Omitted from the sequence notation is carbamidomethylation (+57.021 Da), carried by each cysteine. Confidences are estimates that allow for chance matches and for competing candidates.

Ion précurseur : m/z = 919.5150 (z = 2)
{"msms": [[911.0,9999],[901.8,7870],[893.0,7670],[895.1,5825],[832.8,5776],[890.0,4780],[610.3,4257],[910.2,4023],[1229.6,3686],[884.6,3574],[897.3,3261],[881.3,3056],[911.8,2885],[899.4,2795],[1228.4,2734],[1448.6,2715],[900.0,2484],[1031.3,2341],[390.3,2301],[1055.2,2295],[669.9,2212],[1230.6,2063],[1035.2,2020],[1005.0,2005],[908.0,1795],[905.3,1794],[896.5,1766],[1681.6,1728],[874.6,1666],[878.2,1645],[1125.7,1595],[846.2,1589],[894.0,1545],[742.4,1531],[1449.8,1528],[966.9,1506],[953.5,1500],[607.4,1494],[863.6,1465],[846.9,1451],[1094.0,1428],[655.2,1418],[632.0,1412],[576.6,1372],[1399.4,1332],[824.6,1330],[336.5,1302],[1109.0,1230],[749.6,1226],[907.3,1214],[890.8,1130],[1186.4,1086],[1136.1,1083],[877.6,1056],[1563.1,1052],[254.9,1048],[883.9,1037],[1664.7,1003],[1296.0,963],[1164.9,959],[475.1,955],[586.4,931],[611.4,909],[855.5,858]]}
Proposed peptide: RQLIVPPHLAHGESGAR
Confidence: 0.90
Modifications: none
Chemical formula: C80H132N28O22
Calculated mass: 1837.0071 Da
Precursor mass error: +4.5 ppm
Matched intensity: 22%
Species: Homo sapiens
Neutral mass: 1837.015 Da
Peaks accounted for: y4 at 390.3; b5 at 610.3; b5 isotope at 611.4; b11 2+ at 632.0; b16 2+ or y16-H2O 2+ at 832.8; y9 at 897.3; precursor-H2O 2+ at 910.2; b10 at 1125.7; y12 at 1228.4; b13 at 1448.6; y16-NH3 at 1664.7; y16 at 1681.6

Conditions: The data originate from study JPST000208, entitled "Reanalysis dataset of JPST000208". Biological source: Homo sapiens. The digestion used trypsin. Instrument of acquisition: LTQ Orbitrap Velos. Fragment m/z values are accurate only to about 0.5.